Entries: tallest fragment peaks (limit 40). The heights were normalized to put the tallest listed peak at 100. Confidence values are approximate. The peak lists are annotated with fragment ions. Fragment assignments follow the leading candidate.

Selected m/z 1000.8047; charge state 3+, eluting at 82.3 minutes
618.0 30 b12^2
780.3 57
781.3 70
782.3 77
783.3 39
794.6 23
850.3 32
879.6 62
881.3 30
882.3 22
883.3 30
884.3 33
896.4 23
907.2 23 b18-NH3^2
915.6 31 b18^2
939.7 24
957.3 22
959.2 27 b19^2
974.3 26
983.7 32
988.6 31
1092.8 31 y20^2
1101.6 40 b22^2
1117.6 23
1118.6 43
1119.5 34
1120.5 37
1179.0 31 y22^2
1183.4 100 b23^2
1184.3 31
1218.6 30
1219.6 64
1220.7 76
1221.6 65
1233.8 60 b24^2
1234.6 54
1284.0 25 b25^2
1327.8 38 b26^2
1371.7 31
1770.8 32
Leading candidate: SESGQGVTARNFPPSQDASGDLYTTSSQL (0.90)
Molecular formula: C125H194N36O50; Theoretical neutral mass: 2999.3745 Da; Precursor error: +5.9 ppm; Matched intensity: 27%; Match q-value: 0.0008; Protein: Immunoglobulin heavy constant alpha 1 (IGHA1, P01876); Protein positions: 42-70; Species: Homo sapiens; Measured neutral mass: 2999.392 Da; Residues the ladder does not order: S1-V7, T8-A9, R10-F12, P13-A18, G20-L22, S27-L29

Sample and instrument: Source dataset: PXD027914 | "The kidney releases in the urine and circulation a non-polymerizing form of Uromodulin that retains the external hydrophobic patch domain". Material from Homo sapiens was analysed. Sample conditions: method: Orbitrap Fusion Lumos, chymotrypsin digest, CID. Proteins were subjected to digestion with chymotrypsin. Fragmentation method: CID. Expect fragment mass errors of up to 0.5 m/z.